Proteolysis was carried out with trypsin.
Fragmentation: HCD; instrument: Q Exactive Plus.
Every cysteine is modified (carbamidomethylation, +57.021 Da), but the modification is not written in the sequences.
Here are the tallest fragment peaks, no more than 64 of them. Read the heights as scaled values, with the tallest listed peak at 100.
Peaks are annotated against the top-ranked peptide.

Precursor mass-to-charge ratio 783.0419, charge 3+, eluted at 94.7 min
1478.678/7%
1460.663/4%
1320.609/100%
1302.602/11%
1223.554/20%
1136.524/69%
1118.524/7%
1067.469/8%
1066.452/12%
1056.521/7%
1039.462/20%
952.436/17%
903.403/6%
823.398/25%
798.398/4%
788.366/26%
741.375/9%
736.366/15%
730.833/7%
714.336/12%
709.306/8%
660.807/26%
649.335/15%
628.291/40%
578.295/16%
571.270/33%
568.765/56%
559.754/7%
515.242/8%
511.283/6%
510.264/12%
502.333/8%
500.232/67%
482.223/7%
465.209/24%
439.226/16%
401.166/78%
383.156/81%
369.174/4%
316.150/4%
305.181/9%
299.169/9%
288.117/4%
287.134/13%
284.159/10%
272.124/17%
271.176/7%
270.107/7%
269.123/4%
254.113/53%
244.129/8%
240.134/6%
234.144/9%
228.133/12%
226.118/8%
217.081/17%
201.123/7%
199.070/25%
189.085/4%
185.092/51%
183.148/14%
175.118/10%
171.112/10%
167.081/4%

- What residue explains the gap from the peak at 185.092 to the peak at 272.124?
  Gap of 87.032 observed, consistent with residue mass 87.032 for serine (S).

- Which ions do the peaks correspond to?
  y2 +SK 234.144
y3 +A 305.181
y4 +C 465.209
y5 +L 578.295
y6 +A 649.335
y7 +S 736.366
y8 +S 823.398
y9 +E 952.436
y10 +S 1039.462
y11 +P 1136.524
y11++ 568.765
y12 +S 1223.554
y13 +P 1320.609
y13++ 660.807
y15 +GT 1478.678
b2 +[+42.0106]-AA 185.092
b3 +S 272.124
b4 +E 401.166
b5 +V 500.232
b6 +A 571.270
b7 +G 628.291
b8 +L 741.375
b9 +G 798.398
y11-H2O++ 559.754
y13-H2O 1302.602
y15-H2O 1460.663
y15-H2O++ 730.833
b2-H2O 167.081
b3-H2O 254.113
b4-H2O 383.156
b5-H2O 482.223
a3 244.129
int. VA 171.112
int. SE-CO 189.085
int. SE-H2O 199.070
int. SE 217.081
int. VAG 228.133
int. ASE-H2O 270.107
int. GAGT 287.134
int. ASE 288.117
int. AGLG 299.169
int. SEV 316.150
int. PSPS 369.174

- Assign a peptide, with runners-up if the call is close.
  [+42.0106]-AASEVAGLGAGTPSPSESSALCASK
Probability: 0.99

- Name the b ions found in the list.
  b2, b3, b4, b5, b6, b7, b8 and b9.

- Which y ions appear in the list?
  y2, y3, y4, y5, y6, y7, y8, y9, y10, y11, y12, y13 and y15.

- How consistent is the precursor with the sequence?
  Compared with the calculated m/z (783.0409), the error amounts to +1.3 ppm.

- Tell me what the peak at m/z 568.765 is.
  Ion y11++ is the peak at m/z 568.765: the last 11 residues (PSESSALCASK), charge 2+.